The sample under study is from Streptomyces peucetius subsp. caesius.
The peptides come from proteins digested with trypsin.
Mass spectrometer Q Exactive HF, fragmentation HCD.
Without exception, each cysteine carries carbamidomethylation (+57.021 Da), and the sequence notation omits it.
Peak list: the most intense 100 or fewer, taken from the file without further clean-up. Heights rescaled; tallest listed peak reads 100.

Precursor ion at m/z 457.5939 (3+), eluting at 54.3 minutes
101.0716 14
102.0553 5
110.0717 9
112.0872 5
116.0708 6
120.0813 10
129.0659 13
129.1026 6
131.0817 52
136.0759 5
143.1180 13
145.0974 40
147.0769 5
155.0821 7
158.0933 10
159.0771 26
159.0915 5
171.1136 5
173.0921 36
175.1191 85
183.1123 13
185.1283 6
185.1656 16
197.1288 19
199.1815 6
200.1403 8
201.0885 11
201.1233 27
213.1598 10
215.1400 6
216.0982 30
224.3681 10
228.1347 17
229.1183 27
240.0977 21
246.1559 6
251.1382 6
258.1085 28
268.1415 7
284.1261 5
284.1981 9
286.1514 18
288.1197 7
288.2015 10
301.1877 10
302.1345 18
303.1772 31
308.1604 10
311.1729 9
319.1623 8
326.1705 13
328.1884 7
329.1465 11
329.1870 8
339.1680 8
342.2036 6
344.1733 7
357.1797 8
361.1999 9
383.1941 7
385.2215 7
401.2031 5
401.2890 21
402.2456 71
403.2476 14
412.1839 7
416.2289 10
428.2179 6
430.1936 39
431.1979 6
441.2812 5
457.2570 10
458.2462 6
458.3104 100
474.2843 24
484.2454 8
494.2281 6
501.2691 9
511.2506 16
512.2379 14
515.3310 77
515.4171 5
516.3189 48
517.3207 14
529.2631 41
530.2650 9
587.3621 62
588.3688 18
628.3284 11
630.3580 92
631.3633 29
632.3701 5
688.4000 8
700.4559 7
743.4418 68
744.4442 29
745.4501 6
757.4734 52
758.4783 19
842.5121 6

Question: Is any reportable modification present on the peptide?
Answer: No modifications to list.

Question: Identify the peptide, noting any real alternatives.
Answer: TAEQVVLDIVQR - confident, 99%

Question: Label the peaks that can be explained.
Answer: 175.1191 [y1], 303.1772 [y2], 402.2456 [y3], 515.3310 [y4], 630.3580 [y5], 743.4418 [y6], 842.5121 [y7], 173.0921 [b2], 302.1345 [b3], 430.1936 [b4], 529.2631 [b5], 628.3284 [b6], 158.0933 [y1-NH3], 286.1514 [y2-NH3], 385.2215 [y3-NH3], 155.0821 [b2-H2O], 284.1261 [b3-H2O], 412.1839 [b4-H2O], 511.2506 [b5-H2O], 512.2379 [b5-NH3], 145.0974 [a2], 501.2691 [a5], 185.1656 [VL-CO internal], 200.1403 [QV-CO internal], 201.0885 [AE internal], 201.1233 [LD-CO internal], 213.1598 [VL internal], 228.1347 [QV internal], 229.1183 [LD internal], 240.0977 [EQ-H2O internal], 258.1085 [EQ internal], 328.1884 [VLD internal], 329.1465 [AEQ internal], 339.1680 [EQV-H2O internal], 342.2036 [LDI internal], 357.1797 [EQV internal], 428.2179 [AEQV internal], 101.0716 [imm. Q], 102.0553 [imm. E], 112.0872 [imm. R-NH3], 403.2476 [y3 13C], 431.1979 [b4 13C], 530.2650 [b5 13C], 631.3633 [y5 13C], 632.3701 [y5 13C2], 744.4442 [y6 13C], 745.4501 [y6 13C2]
Likely co-fragmented peptide: SAGLLLWR, charge 2, m/z 458.28; its peaks: 159.0771 [b2], 216.0982 [b3], 361.1999 [y2], 474.2843 [y3], 700.4559 [y5], 757.4734 [y6]